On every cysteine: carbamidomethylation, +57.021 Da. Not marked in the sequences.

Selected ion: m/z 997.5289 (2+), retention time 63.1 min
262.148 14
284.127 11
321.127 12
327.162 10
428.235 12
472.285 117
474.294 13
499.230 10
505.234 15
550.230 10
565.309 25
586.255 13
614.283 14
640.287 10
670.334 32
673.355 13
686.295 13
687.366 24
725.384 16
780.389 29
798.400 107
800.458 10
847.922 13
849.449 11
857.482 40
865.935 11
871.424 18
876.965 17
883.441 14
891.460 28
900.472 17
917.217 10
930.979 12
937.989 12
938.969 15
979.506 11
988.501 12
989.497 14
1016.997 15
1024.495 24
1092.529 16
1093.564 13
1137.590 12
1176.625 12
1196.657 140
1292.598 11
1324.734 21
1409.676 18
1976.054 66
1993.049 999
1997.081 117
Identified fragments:
y11: 1196.657
y4: 472.285
b8: 798.400
y8: 857.482
b7: 670.334
b8-H2O: 780.389
y17²⁺: 891.460
b6-H2O: 565.309
b10: 1024.495
y12: 1324.734
b14: 1409.676
y2: 262.148
y16²⁺: 847.922
b11: 1137.590
prec-H2O²⁺: 988.501
y7: 800.458
ID: LVSGPESQPEIGNTLPLSR
Confidence: 99%
Formula: C86H144N24O30 | Calculated monoisotopic mass: 1993.0480 Da | Matched intensity: 29% | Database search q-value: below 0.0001 | Organism: Flavobacterium johnsoniae | Order taken from the database: L1-V2, G4-S7, P9-E10, N13-T14, P16-L17, S18-R19

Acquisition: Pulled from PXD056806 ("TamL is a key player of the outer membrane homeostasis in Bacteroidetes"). The sample was obtained from Flavobacterium johnsoniae. Sample conditions: medium: CYE medium. Proteins were digested with trypsin. MS/MS acquired on timsTOF Pro.